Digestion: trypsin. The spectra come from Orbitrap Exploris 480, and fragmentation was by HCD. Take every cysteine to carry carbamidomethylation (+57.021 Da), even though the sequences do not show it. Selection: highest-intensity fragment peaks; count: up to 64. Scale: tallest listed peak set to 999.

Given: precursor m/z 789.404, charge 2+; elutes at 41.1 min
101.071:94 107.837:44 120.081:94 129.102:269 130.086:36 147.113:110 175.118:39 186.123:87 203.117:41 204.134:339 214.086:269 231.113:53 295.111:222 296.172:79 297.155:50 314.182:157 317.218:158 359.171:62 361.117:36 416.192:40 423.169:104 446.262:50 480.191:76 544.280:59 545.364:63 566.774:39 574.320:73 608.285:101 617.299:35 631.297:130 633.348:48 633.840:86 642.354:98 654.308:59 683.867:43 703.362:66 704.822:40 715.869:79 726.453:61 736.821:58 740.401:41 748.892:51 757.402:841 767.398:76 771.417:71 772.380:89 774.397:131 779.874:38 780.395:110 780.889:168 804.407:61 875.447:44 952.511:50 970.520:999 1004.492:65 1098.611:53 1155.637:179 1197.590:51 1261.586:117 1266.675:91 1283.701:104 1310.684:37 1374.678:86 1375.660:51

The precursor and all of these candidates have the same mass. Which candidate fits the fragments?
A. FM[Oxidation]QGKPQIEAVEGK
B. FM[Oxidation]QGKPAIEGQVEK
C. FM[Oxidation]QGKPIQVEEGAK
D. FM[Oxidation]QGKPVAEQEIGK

Answer: D
Matches (b and y ions) = 13 for A, 11 for B, 11 for C and 24 for D.

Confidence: 99%
Ion assignments: 970.520 -> y9; 757.402 -> p-64(2+); 204.134 -> y2; 129.102 -> y1-18; 295.111 -> b2; 1155.637 -> y11; 780.889 -> p-17(2+); 317.218 -> y3; 314.182 -> int(QGK); 774.397 -> y7; 631.297 -> b11(2+); 1261.586 -> b11; 147.113 -> y1; 780.395 -> p-18(2+); 1283.701 -> y12; 423.169 -> b3; 608.285 -> b5; 642.354 -> y12(2+); 101.071 -> imm Q; 120.081 -> imm F; 1266.675 -> y12-17; 186.123 -> y2-18; 633.840 -> y12-17(2+); 1374.678 -> b12; 715.869 -> y13(2+); 480.191 -> b4; 574.320 -> y5; 703.362 -> y6; 1004.492 -> b9; 359.171 -> b3-64; 804.407 -> b7; 654.308 -> int(PVAEQE); 231.113 -> b2-64; 1098.611 -> y10; 1197.590 -> b11-64; 446.262 -> y4; 952.511 -> y9-18; 633.348 -> y12-18(2+); 875.447 -> b8; 683.867 -> y13-64(2+); 416.192 -> b4-64; 566.774 -> b10(2+); 130.086 -> y1-17